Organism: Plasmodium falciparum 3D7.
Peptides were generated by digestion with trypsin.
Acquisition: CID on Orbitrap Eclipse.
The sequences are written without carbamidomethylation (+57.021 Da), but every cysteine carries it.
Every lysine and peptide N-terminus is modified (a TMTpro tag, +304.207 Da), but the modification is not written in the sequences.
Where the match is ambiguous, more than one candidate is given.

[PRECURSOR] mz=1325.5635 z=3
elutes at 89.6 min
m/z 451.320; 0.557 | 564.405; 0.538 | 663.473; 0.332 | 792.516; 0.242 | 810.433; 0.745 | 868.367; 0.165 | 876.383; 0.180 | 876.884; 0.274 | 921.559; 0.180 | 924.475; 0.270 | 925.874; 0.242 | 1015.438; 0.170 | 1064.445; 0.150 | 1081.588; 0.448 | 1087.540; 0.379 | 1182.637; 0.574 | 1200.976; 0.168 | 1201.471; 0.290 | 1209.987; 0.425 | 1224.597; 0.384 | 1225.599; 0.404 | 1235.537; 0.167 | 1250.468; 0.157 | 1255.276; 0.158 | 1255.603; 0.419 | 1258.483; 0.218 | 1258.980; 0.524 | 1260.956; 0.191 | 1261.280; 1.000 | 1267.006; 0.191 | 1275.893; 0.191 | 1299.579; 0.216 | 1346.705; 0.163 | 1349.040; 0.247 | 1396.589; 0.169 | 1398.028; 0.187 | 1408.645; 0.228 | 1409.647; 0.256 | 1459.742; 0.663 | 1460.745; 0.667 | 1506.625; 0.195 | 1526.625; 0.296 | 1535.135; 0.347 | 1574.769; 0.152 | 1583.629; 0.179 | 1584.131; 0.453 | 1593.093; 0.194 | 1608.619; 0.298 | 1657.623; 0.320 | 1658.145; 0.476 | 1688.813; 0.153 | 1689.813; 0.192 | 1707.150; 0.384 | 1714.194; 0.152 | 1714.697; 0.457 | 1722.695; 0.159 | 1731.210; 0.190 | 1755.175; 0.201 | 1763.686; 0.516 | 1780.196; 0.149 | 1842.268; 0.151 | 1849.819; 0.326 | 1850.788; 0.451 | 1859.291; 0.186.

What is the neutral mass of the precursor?
3973.669 Da [(m/z − 1.00728) × 3].

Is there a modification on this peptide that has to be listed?
Yes. Modification list: phosphorylation on S8.

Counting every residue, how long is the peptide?
Residue count: 26.

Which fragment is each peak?
451.32: y1 | 564.41: y2 | 663.47: y3 | 792.52: y4 | 921.56: y5 | 1081.59: y6 | 1182.64: y7 | 1459.74: y9 | 1574.77: y10 | 1688.81: y11 | 810.43: b4 | 924.48: b5 | 1087.54: b6 | 1224.60: b7 | 1506.63: b9 | 1258.48: b17(2+) | 1408.65: b9-H3PO4 | 876.38: b12-H3PO4(2+) | 876.88: b12-H3PO4(2+) M+1 | 1225.60: b7 M+1 | 1258.98: b17(2+) M+1 | 1409.65: b9-H3PO4 M+1 | 1460.75: y9 M+1 | 1689.81: y11 M+1

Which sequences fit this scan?
INYDNYHS(ph)DNNDNYCNDNYTCEEVLK
P(correct): 98%

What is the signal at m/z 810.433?
The identity of the m/z 810.433 peak is b4: the first 4 residues (INYD), charge 1+.

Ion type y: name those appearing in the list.
y1, y2, y3, y4, y5, y6, y7, y9, y10 and y11.

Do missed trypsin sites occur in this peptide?
Missed sites: 0.

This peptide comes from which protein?
Cg7 protein (PF3D7_0709400, Q8IBZ5), residues 138 to 163.